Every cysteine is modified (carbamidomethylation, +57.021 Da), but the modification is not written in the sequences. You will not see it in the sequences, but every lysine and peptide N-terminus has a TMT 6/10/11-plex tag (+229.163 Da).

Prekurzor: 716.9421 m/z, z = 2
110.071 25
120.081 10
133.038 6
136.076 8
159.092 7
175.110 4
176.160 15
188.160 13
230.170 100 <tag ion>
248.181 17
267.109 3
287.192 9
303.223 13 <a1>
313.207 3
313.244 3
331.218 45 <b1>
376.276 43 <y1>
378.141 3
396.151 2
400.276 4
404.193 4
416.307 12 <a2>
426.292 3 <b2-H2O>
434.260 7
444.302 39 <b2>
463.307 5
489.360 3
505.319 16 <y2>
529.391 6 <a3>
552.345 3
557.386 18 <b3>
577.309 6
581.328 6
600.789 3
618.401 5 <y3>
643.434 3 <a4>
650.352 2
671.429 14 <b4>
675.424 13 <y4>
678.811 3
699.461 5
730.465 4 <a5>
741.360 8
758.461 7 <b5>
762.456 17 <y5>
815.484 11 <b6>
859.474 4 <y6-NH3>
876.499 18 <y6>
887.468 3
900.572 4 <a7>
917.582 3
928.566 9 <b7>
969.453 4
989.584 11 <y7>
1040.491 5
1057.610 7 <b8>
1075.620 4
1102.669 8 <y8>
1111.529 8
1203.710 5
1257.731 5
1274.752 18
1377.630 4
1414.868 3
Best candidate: TLLNSGLEK - 99%
Molecular formula: C58[13C]8H115N13[15N]2O19; Monoisotopic mass: 1431.8703 Da; Mass error: -0.4 ppm; Intensity explained: 63%; Cleavages seen: 8 of 8; Protein's organism: Homo sapiens; Measured neutral mass: 1431.870 Da

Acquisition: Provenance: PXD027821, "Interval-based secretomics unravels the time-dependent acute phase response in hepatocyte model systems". The sample was prepared from Homo sapiens. Sample details: material: secretome (cell culture supernatant). Cleavage enzyme: trypsin. Run on Q Exactive.